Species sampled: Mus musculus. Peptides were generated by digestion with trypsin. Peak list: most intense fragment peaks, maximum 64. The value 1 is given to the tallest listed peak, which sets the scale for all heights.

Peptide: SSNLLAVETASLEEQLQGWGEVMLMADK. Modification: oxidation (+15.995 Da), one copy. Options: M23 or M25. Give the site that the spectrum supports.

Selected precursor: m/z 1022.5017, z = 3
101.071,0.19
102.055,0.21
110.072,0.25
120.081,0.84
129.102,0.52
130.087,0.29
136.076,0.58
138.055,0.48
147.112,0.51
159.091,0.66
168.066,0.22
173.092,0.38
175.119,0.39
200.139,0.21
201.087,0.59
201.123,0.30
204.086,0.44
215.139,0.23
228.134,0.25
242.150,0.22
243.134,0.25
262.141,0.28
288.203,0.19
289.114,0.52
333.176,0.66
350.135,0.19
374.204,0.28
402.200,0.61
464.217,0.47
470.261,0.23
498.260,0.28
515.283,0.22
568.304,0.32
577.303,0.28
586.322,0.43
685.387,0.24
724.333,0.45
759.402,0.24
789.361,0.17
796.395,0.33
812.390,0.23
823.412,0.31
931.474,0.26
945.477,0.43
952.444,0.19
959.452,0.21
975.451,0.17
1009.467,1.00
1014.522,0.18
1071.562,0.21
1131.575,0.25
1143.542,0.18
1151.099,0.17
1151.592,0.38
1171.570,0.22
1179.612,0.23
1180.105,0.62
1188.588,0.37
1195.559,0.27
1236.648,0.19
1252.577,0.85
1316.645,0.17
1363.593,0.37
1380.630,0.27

The answer is M23, corresponding to SSNLLAVETASLEEQLQGWGEVM[Oxidation]LMADK. Placement on M23 fits y(4) at 464.217 and y(5) at 577.303; placement on M25 does not.

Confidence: 0.99
Fragment ions: {"101.071": "immonium Q", "102.055": "immonium E", "129.102": "y(1)-18", "130.087": "y(1)-17", "147.112": "y(1)", "159.091": "immonium W", "173.092": "int(TA)", "200.139": "int(NL-28)", "201.123": "int(SL)", "215.139": "int(LE-28)", "228.134": "int(NL)", "242.150": "int(QL)", "243.134": "int(LE)", "262.141": "y(2)", "289.114": "b(3)", "333.176": "y(3)", "374.204": "a(4)", "402.200": "b(4)", "464.217": "y(4)", "498.260": "b(5)-17", "515.283": "b(5)", "568.304": "b(6)-18", "577.303": "y(5)", "586.322": "b(6)", "685.387": "b(7)", "724.333": "y(6)", "759.402": "y(7)-64", "823.412": "y(7)", "945.477": "y(9)-64", "952.444": "y(8)", "1009.467": "y(9)", "1195.559": "y(10)", "1252.577": "y(11)", "1363.593": "y(12)-17", "1380.630": "y(12)"}